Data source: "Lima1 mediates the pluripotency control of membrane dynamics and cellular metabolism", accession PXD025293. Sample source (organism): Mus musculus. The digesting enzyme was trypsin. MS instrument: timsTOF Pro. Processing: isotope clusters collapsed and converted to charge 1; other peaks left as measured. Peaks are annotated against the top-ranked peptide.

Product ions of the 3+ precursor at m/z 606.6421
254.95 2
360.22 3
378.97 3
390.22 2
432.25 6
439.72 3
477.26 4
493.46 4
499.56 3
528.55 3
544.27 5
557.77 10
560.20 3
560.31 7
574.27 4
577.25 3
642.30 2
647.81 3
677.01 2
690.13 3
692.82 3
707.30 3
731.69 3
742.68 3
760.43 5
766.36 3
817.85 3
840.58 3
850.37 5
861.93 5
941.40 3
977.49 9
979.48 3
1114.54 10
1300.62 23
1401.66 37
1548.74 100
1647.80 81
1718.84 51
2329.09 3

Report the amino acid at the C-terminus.
R = arginine.

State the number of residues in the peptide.
Residues: 16.

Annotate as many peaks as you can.
432.25 y4; 560.31 y5 +Q; 760.43 y7 +SL; 977.49 y9 +GC[+57.0215]; 1114.54 y10 +H; 557.77 y10^2; 1300.62 y11 +W; 1401.66 y12 +T; 1548.74 y13 +F; 1647.80 y14 +V; 1718.84 y15 +A; 642.30 y11-NH3^2; 692.82 y12-NH3^2; 766.36 y13-NH3^2

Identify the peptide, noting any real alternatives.
VAVFTWHGC[+57.0215]SLQLSGR
Confidence: confident
Next best: none in contention

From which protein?
Polyribonucleotide 5'-hydroxyl-kinase Clp1 (Clp1, Q99LI9), residues 63 to 78.

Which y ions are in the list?
y4, y5, y7, y9, y10, y11, y12, y13, y14 and y15.